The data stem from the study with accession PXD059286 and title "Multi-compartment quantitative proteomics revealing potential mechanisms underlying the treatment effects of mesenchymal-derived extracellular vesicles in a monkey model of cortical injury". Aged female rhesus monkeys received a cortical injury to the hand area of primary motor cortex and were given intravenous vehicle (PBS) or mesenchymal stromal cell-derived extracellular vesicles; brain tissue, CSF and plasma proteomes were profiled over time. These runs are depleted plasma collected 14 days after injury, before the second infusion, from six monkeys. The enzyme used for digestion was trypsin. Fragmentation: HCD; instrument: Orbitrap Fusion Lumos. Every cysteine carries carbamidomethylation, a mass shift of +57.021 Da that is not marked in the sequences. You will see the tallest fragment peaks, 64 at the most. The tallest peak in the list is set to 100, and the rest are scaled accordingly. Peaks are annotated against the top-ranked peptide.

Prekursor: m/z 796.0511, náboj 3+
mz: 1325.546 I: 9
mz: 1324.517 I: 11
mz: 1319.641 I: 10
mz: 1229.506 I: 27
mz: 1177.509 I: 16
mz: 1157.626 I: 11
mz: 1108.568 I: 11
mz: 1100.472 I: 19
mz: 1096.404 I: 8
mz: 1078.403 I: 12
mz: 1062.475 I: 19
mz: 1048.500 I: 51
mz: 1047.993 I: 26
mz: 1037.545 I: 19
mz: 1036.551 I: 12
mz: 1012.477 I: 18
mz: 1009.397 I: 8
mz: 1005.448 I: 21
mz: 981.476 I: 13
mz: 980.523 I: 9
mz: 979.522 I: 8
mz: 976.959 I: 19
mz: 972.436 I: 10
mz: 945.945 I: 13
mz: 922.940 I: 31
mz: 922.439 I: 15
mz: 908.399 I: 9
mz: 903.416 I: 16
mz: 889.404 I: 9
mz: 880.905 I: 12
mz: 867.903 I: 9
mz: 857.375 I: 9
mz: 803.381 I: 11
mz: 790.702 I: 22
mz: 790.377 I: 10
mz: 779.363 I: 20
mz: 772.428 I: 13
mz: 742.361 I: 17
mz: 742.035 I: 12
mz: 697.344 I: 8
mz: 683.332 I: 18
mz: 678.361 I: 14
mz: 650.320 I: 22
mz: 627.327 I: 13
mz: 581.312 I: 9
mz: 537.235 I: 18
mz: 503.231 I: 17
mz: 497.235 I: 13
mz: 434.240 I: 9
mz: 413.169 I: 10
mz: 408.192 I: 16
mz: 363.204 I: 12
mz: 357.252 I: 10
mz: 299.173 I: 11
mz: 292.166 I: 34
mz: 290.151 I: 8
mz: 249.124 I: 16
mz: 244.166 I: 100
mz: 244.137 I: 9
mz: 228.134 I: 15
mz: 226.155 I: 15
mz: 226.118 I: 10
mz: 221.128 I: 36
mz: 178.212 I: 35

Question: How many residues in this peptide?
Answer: Number of residues: 21.

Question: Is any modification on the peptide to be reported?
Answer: None.

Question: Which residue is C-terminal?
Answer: The residue is lysine (K).

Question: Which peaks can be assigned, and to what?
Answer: y2 +PK (244.166); y3 +L (357.252); y7 (772.428); y11 (1157.626); y14²⁺ +CCQ (803.381); y15²⁺ +E (867.903); y16²⁺ +A (903.416); y17²⁺ +F (976.959); y18²⁺ +A (1012.477); y19²⁺ +A (1047.993); b2 +YK (292.166); b3 +A (363.204); b4 +A (434.240); b5 +F (581.312); b10 (1229.506); y2-H2O (226.155); precursor-NH3³⁺ (790.377); int AAF (290.151); y19²⁺ 13C (1048.500)

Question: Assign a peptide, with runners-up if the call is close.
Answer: YKAAFAECCQAADKAACLLPK
ID confidence: very high
Runners-up: none found

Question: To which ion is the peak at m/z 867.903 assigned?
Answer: The peak at m/z 867.903 comes from y15²⁺, that is, the last 15 residues (ECCQAADKAACLLPK), charge 2+.

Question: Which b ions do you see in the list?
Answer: b2, b3, b4, b5 and b10.